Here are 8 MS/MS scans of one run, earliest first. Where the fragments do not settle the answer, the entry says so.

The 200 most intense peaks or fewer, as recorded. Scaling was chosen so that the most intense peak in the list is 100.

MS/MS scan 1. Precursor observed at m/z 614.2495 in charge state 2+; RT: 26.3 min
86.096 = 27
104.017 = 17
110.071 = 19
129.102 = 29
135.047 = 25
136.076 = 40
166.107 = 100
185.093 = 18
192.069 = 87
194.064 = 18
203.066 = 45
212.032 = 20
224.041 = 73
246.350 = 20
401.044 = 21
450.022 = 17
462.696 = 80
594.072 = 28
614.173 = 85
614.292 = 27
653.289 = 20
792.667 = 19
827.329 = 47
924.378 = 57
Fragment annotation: 653.289 [y5], 827.329 [y6], 924.378 [y7], 462.696 [y7^2], 203.066 [b2]
Putative peptide: SDTPC[Propionamide]DDFTR (prob. 0.90)
Modified residues: propionamide on C5; Monoisotopic mass: 1226.4874 Da; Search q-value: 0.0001; Measured neutral mass: 1226.484 Da

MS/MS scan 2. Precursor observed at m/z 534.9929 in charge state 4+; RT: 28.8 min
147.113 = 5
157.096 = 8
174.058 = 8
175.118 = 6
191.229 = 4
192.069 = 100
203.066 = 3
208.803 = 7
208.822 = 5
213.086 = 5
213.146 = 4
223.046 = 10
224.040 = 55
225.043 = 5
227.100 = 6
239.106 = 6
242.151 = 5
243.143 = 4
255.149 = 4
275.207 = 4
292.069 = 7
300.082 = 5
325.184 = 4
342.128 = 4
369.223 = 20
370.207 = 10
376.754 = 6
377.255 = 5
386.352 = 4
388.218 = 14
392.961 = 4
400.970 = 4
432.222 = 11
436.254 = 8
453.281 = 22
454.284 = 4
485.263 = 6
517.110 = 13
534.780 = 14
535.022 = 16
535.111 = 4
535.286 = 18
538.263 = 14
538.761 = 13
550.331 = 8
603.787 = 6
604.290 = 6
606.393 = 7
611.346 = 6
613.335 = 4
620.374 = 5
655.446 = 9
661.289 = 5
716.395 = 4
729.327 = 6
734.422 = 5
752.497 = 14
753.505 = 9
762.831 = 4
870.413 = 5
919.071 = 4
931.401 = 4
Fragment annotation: 175.118 [y1], 369.223 [y3], 611.346 [y5], 432.222 [y7^2], 538.263 [y9^2], 603.787 [y10^2], 661.289 [y11^2], 388.218 [b4], 485.263 [b5], 243.143 [b5^2], 729.327 [b7], 931.401 [b9], 255.149 [y2-17], 370.207 [b4-18], 342.128 [PED internal], 538.761 [y9^2 iso1], 604.290 [y10^2 iso1]
Putative peptide: KTASPEDSDMPDHDLEPPR (prob. 0.99)
Modified residues: none; Monoisotopic mass: 2135.9430 Da; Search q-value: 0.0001; Measured neutral mass: 2135.942 Da

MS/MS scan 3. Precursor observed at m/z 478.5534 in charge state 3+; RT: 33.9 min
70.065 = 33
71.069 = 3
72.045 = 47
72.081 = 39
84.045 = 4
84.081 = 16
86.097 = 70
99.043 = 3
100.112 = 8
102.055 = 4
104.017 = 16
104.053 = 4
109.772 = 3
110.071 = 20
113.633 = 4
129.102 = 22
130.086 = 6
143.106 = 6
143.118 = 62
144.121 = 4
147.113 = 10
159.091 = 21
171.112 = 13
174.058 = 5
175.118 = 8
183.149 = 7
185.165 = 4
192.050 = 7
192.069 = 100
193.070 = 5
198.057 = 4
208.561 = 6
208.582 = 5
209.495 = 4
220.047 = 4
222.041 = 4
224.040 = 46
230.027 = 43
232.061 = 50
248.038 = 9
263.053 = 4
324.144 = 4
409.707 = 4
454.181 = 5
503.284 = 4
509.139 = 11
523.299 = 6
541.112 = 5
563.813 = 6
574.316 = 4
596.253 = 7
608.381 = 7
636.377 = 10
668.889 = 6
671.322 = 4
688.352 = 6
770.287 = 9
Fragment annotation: 147.113 [y1], 596.253 [y5], 770.287 [y6], 454.181 [y7^2], 171.112 [b2], 129.102 [y1-18], 130.086 [y1-17], 143.118 [a2], 72.081 [immonium V], 84.081 [immonium K-17], 86.097 [immonium L/I], 104.053 [immonium M], 110.071 [immonium H], 159.091 [immonium W], 144.121 [a2 iso1]
Putative peptide: AVGIWHC[Propionamide]GSC[Propionamide]MK (prob. 0.90)
Modified residues: propionamide on C7 and propionamide on C10; Monoisotopic mass: 1432.6414 Da; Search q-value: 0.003; Measured neutral mass: 1432.638 Da

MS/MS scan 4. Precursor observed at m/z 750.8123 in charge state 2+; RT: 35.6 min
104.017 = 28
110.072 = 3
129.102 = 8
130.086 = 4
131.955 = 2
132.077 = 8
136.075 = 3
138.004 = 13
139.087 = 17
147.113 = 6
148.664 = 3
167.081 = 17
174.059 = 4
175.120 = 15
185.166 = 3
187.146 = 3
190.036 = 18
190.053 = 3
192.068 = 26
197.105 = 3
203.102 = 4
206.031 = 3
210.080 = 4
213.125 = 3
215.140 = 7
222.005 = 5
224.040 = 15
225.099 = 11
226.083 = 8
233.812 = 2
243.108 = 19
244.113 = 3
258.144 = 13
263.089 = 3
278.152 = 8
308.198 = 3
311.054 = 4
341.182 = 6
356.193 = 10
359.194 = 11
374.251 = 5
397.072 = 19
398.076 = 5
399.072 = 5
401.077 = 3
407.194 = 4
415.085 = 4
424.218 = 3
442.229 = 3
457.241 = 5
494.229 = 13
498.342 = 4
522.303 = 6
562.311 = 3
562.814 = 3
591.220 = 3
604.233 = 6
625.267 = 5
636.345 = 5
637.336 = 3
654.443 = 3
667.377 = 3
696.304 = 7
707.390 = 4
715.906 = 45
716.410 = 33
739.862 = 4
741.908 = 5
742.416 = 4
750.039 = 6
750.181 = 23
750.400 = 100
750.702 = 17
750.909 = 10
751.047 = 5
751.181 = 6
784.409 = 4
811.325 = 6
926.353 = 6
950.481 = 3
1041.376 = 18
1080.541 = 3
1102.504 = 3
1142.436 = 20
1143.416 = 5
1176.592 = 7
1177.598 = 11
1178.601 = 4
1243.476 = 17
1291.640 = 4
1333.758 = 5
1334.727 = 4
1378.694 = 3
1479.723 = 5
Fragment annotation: 147.113 [y1], 278.152 [y2], 407.194 [y3], 494.229 [y4], 625.267 [y5], 696.304 [y6], 811.325 [y7], 926.353 [y8], 1041.376 [y9], 1142.436 [y10], 1243.476 [y11], 258.144 [b3], 359.194 [b4], 129.102 [y1-18], 130.086 [y1-17], 341.182 [b4-18], 442.229 [b5-18]
Putative peptide: SGLTTDDDAMSEMK (prob. 0.99)
Modified residues: none; Monoisotopic mass: 1499.6120 Da; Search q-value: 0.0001; Measured neutral mass: 1499.610 Da

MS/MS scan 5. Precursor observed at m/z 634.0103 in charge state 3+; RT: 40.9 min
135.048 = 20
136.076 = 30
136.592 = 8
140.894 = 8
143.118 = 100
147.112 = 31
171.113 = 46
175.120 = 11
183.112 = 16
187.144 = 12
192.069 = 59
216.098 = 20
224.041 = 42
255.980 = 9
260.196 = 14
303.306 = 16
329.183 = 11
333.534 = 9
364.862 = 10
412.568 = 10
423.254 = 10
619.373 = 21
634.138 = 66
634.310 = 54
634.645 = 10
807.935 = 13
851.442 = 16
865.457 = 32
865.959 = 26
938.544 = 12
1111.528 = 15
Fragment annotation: 147.112 [y1], 260.196 [y2], 423.254 [y3], 619.373 [y5], 807.935 [y15^2], 865.457 [y16^2], 171.113 [b2], 143.118 [a2], 136.076 [immonium Y], 865.959 [y16^2 iso1]
Putative peptide: AVDSGSPPRESVVPVYIK (prob. 0.90)
Modified residues: none; Monoisotopic mass: 1899.0102 Da; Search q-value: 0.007; Measured neutral mass: 1899.009 Da

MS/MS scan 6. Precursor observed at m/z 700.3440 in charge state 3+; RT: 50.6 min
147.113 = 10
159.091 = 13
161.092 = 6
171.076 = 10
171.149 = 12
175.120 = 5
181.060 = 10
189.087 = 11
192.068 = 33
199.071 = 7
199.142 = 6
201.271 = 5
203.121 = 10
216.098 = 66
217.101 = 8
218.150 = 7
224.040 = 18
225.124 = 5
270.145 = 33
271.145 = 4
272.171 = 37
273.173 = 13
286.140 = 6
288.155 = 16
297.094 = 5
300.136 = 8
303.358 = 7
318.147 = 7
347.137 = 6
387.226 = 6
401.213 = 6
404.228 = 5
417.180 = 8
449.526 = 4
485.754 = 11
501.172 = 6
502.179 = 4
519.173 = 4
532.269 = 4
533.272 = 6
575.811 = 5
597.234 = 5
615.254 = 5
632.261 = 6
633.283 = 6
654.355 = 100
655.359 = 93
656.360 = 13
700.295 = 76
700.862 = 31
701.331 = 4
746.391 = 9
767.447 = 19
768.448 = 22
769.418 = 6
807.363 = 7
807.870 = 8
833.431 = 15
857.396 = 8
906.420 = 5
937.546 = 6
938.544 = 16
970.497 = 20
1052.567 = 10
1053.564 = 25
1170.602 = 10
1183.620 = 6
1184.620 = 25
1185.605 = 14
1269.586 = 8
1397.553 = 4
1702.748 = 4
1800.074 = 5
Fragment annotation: 147.113 [y1], 218.150 [y2], 404.228 [y3], 533.272 [y4], 1269.586 [y10], 807.363 [y13^2], 189.087 [b2], 288.155 [b3], 387.226 [b4], 171.076 [b2-18], 270.145 [b3-18], 161.092 [a2], 159.091 [immonium W], 807.870 [y13^2 iso1]
Putative peptide: TSVVVGTWNQEEHVEWAK (prob. 0.99)
Modified residues: none; Monoisotopic mass: 2098.0120 Da; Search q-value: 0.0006; Measured neutral mass: 2098.010 Da
Probable second peptide in the scan: SQMDGLIPGVEPR (2+), giving 175.120 [y1], 216.098 [b2], 272.171 [y2], 347.137 [b3], 401.213 [y3], 654.355 [y6], 937.546 [y9], 1052.567 [y10], 1183.620 [y11]

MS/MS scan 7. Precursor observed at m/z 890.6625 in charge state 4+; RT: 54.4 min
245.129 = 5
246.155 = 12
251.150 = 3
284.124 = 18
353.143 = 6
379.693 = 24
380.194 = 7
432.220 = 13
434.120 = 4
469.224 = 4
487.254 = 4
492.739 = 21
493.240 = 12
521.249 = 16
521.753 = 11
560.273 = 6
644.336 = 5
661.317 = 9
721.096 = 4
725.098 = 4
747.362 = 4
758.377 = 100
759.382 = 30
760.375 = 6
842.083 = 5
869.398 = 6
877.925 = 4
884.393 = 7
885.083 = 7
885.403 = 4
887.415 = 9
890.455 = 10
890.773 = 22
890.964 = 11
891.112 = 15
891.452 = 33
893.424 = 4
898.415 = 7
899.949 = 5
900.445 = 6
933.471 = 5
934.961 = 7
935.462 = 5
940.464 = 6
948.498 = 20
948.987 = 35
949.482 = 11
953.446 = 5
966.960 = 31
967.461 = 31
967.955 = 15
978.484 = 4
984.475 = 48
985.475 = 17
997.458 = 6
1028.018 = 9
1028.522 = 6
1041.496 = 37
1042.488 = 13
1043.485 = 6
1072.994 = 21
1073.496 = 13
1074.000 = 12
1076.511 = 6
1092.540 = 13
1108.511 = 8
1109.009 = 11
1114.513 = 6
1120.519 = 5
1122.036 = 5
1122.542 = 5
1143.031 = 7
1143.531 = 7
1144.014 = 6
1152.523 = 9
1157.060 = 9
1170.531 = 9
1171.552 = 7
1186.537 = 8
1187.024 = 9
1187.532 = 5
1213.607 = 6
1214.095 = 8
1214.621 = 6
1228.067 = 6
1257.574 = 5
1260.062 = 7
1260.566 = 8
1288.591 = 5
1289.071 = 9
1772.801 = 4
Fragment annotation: 246.155 [y2], 432.220 [y4], 560.273 [y5], 661.317 [y6], 758.377 [y7], 379.693 [y7^2], 887.415 [y8], 984.475 [y9], 492.739 [y9^2], 1041.496 [y10], 521.249 [y10^2], 1170.531 [y11], 1257.574 [y12], 434.120 [b3], 884.393 [b7], 997.458 [b8], 893.424 [b15^2], 966.960 [b16^2], 1072.994 [b18^2], 1108.511 [b19^2], 1260.062 [b22^2], 1288.591 [b23^2], 869.398 [y8-18], 1152.523 [y11-18], 1143.031 [b20-18^2], 1186.537 [b21-18^2], 1187.024 [b21-17^2], 245.129 [FP internal], 251.150 [LH internal], 284.124 [PDA internal], 380.194 [y7^2 iso1], 493.240 [y9^2 iso1], 521.753 [y10^2 iso1], 759.382 [y7 iso1], 885.403 [b7 iso1], 967.461 [b16^2 iso1], 967.955 [b16^2 iso2], 985.475 [y9 iso1], 1073.496 [b18^2 iso1], 1074.000 [b18^2 iso2], 1109.009 [b19^2 iso1], 1143.531 [b20-18^2 iso1], 1187.532 [b21-17^2 iso1], 1260.566 [b22^2 iso1]
Putative peptide: [Acetyl]-M[Oxidation]EDVTLHIVERPYSGFPDASSEGPEPTQGEAR (prob. 0.99)
Modified residues: acetylation on the N-terminus and oxidation on M1; Monoisotopic mass: 3558.6209 Da; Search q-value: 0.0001; Measured neutral mass: 3558.621 Da

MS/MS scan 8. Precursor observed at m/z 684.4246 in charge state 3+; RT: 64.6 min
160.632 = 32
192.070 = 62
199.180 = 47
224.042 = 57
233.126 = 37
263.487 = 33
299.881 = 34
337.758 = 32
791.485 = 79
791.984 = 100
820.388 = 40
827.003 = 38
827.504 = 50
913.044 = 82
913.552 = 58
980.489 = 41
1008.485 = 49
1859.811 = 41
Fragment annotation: 791.485 [y14^2], 827.003 [y15^2], 913.044 [y17^2], 199.180 [a2], 791.984 [y14^2 iso1], 827.504 [y15^2 iso1], 913.552 [y17^2 iso1]
Putative peptide: LLTAAPSELRLSLVSLLVR (prob. 0.60); else another sequence or form (prob. 0.40)
Measured neutral mass: 2050.252 Da

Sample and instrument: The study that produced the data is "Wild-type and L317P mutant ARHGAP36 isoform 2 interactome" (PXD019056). This one is from Mus musculus. Conditions of this sample: strain: NIH-3T3; material: fibroblast cells; treatment: retroviral transduction of ARHGAP36-LAP; time: 24 hours after transduction; medium: DMEM with 10% calf serum; extract: LAP tandem affinity purification (anti-GFP and S-protein beads), on-bead digest. Digestion: trypsin.